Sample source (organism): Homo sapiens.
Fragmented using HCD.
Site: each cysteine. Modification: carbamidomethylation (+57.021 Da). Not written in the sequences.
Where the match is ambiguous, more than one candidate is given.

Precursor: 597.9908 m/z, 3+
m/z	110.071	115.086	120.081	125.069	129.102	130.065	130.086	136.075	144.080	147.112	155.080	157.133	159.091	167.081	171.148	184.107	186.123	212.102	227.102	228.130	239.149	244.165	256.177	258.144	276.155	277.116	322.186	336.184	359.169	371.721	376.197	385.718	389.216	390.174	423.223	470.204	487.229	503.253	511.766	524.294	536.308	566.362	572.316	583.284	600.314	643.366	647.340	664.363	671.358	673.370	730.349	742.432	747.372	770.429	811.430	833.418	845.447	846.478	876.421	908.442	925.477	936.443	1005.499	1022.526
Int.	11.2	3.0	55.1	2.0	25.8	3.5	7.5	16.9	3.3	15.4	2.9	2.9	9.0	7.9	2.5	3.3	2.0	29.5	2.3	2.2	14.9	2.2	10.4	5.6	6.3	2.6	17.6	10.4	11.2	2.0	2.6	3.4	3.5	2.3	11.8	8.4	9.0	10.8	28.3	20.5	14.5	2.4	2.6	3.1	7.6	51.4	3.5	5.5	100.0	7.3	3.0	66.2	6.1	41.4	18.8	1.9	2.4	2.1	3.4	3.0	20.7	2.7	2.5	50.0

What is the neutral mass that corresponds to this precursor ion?
The calculation (m/z − 1.00728) × 3 returns 1790.951 Da.

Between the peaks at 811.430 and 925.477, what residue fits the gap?
The residue matching the gap of 114.047 is asparagine (N), residue mass 114.043.

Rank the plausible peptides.
VRPGGGFVPNFQLFEK
Certainty: 0.99

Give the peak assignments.
120.08 (b2-NH3++) | 129.10 (y1-H2O+) | 130.09 (y1-NH3+) | 147.11 (y1+) | 155.08 (int PG) | 184.11 (int PN-CO) | 212.10 (int PN) | 239.15 (b2-NH3+) | 256.18 (b2+) | 258.14 (y2-H2O+) | 276.16 (y2+) | 277.12 (int FE) | 336.18 (b7++) | 359.17 (int PNF) | 385.72 (b8++) | 389.22 (int FQL) | 390.17 (int NFQ) | 423.22 (y3+) | 487.23 (int PNFQ) | 503.25 (y8-NH3++) | 511.77 (y8++) | 524.29 (b6+) | 536.31 (y4+) | 600.31 (int PNFQL) | 643.37 (a7+) | 647.34 (y5-NH3+) | 664.36 (y5+) | 671.36 (b7+) | 742.43 (a8+) | 770.43 (b8+) | 811.43 (y6+) | 908.44 (y7-NH3+) | 925.48 (y7+) | 1005.50 (y8-NH3+) | 1022.53 (y8+)

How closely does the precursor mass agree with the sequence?
Theoretical m/z = 597.9895, thus error = +2.1 ppm.

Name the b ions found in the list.
b2, b6, b7 and b8.

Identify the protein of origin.
Glutathione peroxidase 3 (GPX3, P22352), residues 122 to 137.